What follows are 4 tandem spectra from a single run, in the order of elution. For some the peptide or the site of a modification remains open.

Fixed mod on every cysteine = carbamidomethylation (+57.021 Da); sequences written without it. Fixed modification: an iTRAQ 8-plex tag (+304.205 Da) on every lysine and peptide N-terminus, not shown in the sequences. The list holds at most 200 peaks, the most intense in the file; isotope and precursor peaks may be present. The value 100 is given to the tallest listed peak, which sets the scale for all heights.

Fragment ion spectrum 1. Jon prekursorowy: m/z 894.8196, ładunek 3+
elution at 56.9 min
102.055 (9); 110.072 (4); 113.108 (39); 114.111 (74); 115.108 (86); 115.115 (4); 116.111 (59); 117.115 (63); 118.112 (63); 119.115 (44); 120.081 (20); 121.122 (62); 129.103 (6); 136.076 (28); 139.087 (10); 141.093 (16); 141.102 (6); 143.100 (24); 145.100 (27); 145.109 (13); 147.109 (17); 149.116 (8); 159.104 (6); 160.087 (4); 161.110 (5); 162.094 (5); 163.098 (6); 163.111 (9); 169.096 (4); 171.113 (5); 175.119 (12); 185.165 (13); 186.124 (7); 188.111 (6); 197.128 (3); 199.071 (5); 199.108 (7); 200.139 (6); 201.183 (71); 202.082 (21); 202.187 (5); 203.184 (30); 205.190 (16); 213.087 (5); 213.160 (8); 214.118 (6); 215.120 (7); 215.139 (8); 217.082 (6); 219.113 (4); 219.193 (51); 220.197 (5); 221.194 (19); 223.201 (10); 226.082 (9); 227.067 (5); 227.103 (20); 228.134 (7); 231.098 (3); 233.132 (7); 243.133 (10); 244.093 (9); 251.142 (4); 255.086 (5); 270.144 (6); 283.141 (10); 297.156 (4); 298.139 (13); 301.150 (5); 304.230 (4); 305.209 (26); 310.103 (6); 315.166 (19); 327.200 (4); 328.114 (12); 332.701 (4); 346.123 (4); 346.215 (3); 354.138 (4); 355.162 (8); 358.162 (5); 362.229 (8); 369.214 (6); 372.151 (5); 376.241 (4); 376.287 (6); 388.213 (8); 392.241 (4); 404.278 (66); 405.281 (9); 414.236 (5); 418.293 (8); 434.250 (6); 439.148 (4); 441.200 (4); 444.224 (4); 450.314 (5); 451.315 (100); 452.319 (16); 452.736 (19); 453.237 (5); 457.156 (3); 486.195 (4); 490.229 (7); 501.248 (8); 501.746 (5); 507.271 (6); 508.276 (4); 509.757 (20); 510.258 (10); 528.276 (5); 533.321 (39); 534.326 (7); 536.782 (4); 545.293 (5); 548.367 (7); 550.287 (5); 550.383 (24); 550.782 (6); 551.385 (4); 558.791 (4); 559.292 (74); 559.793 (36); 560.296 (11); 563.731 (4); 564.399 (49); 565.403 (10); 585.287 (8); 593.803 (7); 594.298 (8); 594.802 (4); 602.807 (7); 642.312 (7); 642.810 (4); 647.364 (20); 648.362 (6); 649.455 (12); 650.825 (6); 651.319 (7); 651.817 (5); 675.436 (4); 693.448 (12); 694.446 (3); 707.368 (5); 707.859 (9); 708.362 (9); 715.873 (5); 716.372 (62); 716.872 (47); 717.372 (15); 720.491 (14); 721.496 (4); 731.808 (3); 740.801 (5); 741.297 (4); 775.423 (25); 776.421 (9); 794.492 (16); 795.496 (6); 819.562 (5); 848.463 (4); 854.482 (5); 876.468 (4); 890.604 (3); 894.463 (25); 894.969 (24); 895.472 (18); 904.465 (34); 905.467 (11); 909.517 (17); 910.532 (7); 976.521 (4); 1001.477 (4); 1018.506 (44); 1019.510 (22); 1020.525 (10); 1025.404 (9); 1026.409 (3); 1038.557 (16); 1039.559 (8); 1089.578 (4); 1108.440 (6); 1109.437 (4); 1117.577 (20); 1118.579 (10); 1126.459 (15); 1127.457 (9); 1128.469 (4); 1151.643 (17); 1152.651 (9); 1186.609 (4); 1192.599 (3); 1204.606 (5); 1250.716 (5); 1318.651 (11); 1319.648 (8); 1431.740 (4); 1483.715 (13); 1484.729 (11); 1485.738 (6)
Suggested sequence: VENQENVSNLVIEDTELK at M+1
Est. probability: 99%
Modifications: only the fixed ones; Formula: C101[13C]14H193N29[15N]2O41; Bond coverage: 17 of 17; Taxon: Homo sapiens; Neutral mass: 2681.437 Da (M+1 peak)
Identified fragments: 102.055 (Imm-E), 113.108 (reporter ion), 114.111 (reporter ion), 115.108 (reporter ion), 115.115 (reporter ion), 116.111 (reporter ion), 117.115 (reporter ion), 118.112 (reporter ion), 119.115 (reporter ion), 121.122 (reporter ion), 283.141 (internal NVS-H2O), 297.156 (internal SNL-H2O), 301.150 (internal NVS), 305.209 (whole tag), 315.166 (internal SNL), 327.200 (internal NLV), 328.114 (internal EDT-H2O), 346.123 (internal EDT), 354.138 (internal ENQ-H2O), 358.162 (internal IED), 372.151 (internal ENQ), 376.287 (a1+), 404.278 (b1+), 405.281 (b1+ iso1), 414.236 (internal VSNL), 451.315 (y1+), 452.319 (y1+ iso1), 486.195 (internal NQEN), 533.321 (b2+), 534.326 (b2+ iso1), 564.399 (y2+), 565.403 (y2+ iso1), 647.364 (b3+), 648.362 (b3+ iso1), 675.436 (y3-H2O+), 693.448 (y3+), 694.446 (y3+ iso1), 775.423 (b4+), 776.421 (b4+ iso1), 794.492 (y4+), 795.496 (y4+ iso1), 876.468 (a5+), 904.465 (b5+), 905.467 (b5+ iso1), 909.517 (y5+), 1001.477 (b6-NH3+), 1018.506 (b6+), 1019.510 (b6+ iso1), 1038.557 (y6+), 1039.559 (y6+ iso1), 1089.578 (a7+), 1117.577 (b7+), 1118.579 (b7+ iso1), 1151.643 (y7+), 1152.651 (y7+ iso1), 1204.606 (b8+), 1250.716 (y8+), 1318.651 (b9+), 1319.648 (b9+ iso1), 1431.740 (b10+)

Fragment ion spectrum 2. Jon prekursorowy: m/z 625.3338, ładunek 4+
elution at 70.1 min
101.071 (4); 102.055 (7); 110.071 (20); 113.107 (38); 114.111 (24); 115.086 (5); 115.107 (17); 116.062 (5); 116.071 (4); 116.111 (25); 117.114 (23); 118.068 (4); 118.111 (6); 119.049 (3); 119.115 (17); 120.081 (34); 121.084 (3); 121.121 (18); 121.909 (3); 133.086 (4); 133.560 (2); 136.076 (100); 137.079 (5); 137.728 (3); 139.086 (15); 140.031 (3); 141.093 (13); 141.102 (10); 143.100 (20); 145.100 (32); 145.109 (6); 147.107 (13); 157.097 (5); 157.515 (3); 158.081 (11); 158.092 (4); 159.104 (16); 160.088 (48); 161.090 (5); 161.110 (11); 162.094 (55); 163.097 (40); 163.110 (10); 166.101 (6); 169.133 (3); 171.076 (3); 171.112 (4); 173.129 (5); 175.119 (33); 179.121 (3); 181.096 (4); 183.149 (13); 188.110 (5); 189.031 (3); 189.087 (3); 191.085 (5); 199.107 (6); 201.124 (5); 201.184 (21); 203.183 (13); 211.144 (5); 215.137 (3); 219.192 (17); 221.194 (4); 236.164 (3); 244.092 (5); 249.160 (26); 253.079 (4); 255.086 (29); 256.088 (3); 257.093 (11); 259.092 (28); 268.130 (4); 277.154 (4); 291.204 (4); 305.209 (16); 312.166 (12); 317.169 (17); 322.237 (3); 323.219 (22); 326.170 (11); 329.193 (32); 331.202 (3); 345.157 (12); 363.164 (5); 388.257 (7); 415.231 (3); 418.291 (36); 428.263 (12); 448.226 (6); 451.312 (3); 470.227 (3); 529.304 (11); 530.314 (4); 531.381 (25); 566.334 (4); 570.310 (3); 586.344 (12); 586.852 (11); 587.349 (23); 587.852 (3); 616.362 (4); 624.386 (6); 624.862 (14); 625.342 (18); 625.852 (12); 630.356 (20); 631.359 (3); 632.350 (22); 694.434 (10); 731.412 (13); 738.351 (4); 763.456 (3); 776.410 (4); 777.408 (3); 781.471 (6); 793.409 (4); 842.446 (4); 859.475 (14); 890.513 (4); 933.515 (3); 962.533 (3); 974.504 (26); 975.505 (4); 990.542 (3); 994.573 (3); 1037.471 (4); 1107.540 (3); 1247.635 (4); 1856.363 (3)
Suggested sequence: IIYSPTVGDPIDEYTTVPGR at M+1
Est. probability: 99%
Modifications: only the fixed ones; Formula: C106[13C]7H177N26[15N]O36; Bond coverage: 12 of 19; Taxon: Homo sapiens; Neutral mass: 2497.306 Da (M+1 peak)
Identified fragments: 102.055 (Imm-E), 113.107 (reporter ion), 114.111 (reporter ion), 115.107 (reporter ion), 116.111 (reporter ion), 117.114 (reporter ion), 118.111 (reporter ion), 119.115 (reporter ion), 121.121 (reporter ion), 136.076 (Imm-Y), 137.079 (Imm-Y iso1), 158.092 (y1-NH3+), 175.119 (y1+), 305.209 (whole tag), 312.166 (y3-NH3+), 326.170 (internal DPI), 329.193 (y3+), 418.291 (b1+), 428.263 (y4+), 529.304 (y5+), 531.381 (b2+), 630.356 (y6+), 631.359 (y6+ iso1), 694.434 (b3+), 763.456 (b4-H2O+), 781.471 (b4+), 793.409 (y7+), 1037.471 (y9+), 1247.635 (y11+)

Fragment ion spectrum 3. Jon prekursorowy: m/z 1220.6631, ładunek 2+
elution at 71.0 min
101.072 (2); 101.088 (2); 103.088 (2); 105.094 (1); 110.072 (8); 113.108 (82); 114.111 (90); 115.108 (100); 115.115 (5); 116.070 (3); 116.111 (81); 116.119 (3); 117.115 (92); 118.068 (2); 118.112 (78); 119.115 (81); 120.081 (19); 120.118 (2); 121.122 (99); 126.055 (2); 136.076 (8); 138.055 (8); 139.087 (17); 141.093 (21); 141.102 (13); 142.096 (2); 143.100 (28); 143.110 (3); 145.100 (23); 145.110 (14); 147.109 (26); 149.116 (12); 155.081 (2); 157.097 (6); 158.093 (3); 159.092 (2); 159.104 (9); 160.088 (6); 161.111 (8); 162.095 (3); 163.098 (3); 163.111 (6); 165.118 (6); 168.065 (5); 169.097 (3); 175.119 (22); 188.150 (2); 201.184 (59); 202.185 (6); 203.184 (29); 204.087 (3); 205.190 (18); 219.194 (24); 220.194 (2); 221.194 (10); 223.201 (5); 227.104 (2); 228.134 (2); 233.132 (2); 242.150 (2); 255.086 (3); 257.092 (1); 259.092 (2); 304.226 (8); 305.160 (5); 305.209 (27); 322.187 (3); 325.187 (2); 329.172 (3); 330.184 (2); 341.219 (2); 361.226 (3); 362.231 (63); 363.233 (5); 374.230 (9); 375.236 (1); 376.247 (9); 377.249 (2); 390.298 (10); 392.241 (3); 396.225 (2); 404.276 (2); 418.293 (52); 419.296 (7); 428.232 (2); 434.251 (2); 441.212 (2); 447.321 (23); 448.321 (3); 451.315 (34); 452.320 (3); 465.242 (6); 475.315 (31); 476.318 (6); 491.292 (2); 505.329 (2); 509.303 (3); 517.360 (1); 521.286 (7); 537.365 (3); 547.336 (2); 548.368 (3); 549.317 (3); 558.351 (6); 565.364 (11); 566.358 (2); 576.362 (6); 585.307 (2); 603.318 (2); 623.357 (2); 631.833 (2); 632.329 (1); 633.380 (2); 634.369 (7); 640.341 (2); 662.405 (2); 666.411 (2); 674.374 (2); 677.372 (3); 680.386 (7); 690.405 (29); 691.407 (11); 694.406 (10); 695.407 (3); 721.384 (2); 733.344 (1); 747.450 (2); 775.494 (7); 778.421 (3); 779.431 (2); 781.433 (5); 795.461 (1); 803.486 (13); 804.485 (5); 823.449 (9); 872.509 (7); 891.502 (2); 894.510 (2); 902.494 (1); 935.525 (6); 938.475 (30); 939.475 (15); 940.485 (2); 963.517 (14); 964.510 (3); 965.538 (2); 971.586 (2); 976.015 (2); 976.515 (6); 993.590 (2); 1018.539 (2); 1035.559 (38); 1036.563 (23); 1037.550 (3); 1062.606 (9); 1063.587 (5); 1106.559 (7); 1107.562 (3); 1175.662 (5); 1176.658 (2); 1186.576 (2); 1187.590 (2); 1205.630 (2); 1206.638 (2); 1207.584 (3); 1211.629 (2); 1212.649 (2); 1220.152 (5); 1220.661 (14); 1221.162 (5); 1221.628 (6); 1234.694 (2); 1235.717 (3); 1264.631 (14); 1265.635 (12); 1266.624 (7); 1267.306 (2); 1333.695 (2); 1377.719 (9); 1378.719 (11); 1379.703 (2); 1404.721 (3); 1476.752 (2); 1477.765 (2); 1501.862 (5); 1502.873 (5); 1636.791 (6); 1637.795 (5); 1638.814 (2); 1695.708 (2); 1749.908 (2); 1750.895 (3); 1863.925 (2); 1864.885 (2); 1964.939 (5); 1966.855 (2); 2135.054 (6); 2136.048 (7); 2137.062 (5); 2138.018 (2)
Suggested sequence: GITNLCVIGGDGSLTGANIFR at M+1
Est. probability: 65%
Not ruled out: GITNLCVIGGDGSLTGANLFR at M+1 - 25%
Neutral mass: 2439.312 Da (M+1 peak)
Identified fragments, assuming the first: 113.108 (reporter ion), 114.111 (reporter ion), 115.108 (reporter ion), 115.115 (reporter ion), 116.111 (reporter ion), 116.119 (reporter ion), 117.115 (reporter ion), 118.112 (reporter ion), 119.115 (reporter ion), 120.118 (reporter ion), 121.122 (reporter ion), 158.093 (y1-NH3+), 175.119 (y1+), 228.134 (internal IGG), 305.160 (y2-NH3+), 305.209 (whole tag), 322.187 (y2+), 362.231 (b1+), 363.233 (b1+ iso1), 447.321 (a2+), 448.321 (a2+ iso1), 475.315 (b2+), 476.318 (b2+ iso1), 548.368 (a3+), 549.317 (y4+), 558.351 (b3-H2O+), 576.362 (b3+), 603.318 (y5-NH3+), 677.372 (y6+), 690.405 (b4+), 691.407 (b4+ iso1), 775.494 (a5+), 778.421 (y7+), 779.431 (y7+ iso1), 803.486 (b5+), 804.485 (b5+ iso1), 891.502 (y8+), 935.525 (a6+), 963.517 (b6+), 1018.539 (y10-NH3+), 1035.559 (y10+), 1036.563 (y10+ iso1), 1062.606 (b7+), 1175.662 (b8+), 1176.658 (b8+ iso1), 1207.584 (y12+), 1211.629 (precursor-NH3++), 1220.152 (precursor++), 1220.661 (precursor++ iso1), 1221.162 (precursor++ iso2), 1264.631 (y13+), 1265.635 (y13+ iso1), 1377.719 (y14+), 1378.719 (y14+ iso1), 1404.721 (b11+), 1476.752 (y15+), 1477.765 (y15+ iso1), 1636.791 (y16+), 1637.795 (y16+ iso1), 1749.908 (y17+), 1863.925 (y18+), 1964.939 (y19+)

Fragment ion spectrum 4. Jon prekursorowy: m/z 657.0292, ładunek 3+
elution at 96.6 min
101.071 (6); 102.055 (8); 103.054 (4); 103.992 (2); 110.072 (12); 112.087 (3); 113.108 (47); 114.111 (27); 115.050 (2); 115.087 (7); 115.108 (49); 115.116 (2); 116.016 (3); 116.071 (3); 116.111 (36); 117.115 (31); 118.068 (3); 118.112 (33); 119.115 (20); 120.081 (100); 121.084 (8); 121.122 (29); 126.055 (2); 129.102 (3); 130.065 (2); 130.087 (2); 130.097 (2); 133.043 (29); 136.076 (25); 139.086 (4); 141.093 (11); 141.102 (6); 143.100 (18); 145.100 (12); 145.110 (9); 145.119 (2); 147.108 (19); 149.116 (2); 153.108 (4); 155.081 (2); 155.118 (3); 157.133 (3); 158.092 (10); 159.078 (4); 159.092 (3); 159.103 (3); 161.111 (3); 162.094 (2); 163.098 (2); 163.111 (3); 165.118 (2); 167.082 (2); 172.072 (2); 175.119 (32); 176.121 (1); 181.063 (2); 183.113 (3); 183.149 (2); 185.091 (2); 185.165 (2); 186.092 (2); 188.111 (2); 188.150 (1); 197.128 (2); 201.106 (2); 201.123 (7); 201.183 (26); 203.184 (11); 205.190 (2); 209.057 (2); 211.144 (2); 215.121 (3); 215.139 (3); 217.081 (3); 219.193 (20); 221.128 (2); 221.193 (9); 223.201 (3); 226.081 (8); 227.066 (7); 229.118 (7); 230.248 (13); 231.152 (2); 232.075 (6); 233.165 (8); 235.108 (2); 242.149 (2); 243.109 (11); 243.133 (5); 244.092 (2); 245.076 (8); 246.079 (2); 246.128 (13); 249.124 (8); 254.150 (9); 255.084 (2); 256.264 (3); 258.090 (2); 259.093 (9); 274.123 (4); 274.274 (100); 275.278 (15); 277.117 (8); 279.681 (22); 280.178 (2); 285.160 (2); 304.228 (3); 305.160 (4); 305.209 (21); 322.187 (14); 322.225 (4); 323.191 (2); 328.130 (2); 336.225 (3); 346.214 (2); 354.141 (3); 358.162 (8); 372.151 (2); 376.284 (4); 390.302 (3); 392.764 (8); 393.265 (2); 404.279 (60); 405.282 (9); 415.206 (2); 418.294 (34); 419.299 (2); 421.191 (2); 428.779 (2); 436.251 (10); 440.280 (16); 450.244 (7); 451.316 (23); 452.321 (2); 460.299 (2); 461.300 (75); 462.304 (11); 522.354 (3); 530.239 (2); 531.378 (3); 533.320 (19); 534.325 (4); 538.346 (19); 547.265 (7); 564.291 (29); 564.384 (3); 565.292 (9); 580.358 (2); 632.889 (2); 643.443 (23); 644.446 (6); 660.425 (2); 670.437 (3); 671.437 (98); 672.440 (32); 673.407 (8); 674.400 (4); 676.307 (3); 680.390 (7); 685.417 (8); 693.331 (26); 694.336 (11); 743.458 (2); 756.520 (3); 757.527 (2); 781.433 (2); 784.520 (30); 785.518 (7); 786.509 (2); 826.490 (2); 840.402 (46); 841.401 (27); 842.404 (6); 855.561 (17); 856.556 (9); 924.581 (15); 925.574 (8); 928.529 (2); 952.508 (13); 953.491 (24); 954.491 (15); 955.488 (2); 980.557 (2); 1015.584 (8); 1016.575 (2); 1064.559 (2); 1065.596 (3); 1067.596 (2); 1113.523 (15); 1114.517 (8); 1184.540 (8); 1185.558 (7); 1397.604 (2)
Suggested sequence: VGPLLACLFENQFR at M+1
Est. probability: 99%
Modifications: only the fixed ones; Formula: C83[13C]7H142N23[15N]O23S; Bond coverage: 12 of 13; Taxon: Homo sapiens; Neutral mass: 1968.066 Da (M+1 peak)
Identified fragments: 101.071 (Imm-Q), 102.055 (Imm-E), 112.087 (Imm-R-NH3), 113.108 (reporter ion), 114.111 (reporter ion), 115.108 (reporter ion), 115.116 (reporter ion), 116.111 (reporter ion), 117.115 (reporter ion), 118.112 (reporter ion), 119.115 (reporter ion), 121.122 (reporter ion), 133.043 (Imm-C(cam)), 158.092 (y1-NH3+), 175.119 (y1+), 176.121 (y1+ iso1), 305.160 (y2-NH3+), 322.187 (y2+), 323.191 (y2+ iso1), 354.141 (internal ENQ-H2O), 372.151 (internal ENQ), 376.284 (a1+), 404.279 (b1+), 405.282 (b1+ iso1), 421.191 (internal CLF), 450.244 (y3+), 461.300 (b2+), 462.304 (b2+ iso1), 547.265 (y4-NH3+), 564.291 (y4+), 565.292 (y4+ iso1), 643.443 (a4+), 644.446 (a4+ iso1), 671.437 (b4+), 672.440 (b4+ iso1), 676.307 (y5-NH3+), 693.331 (y5+), 694.336 (y5+ iso1), 784.520 (b5+), 785.518 (b5+ iso1), 840.402 (y6+), 841.401 (y6+ iso1), 842.404 (y6+ iso2), 855.561 (b6+), 953.491 (y7+), 954.491 (y7+ iso1), 955.488 (y7+ iso2), 1015.584 (b7+), 1113.523 (y8+), 1114.517 (y8+ iso1), 1184.540 (y9+)

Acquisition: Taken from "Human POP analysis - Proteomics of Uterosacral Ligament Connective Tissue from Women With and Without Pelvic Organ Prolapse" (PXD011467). The origin of the sample is Homo sapiens. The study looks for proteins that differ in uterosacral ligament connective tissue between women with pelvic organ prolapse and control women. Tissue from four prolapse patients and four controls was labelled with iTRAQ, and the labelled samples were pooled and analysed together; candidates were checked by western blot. Tissue ground in liquid nitrogen, extracted in SDS/DTT/Tris buffer at 95 °C with sonication, tryptic digestion, iTRAQ labelling, LC-MS/MS on a Q Exactive. Conditions of this sample: material: uterosacral ligament connective tissue. The digesting enzyme was trypsin. Run on Q Exactive.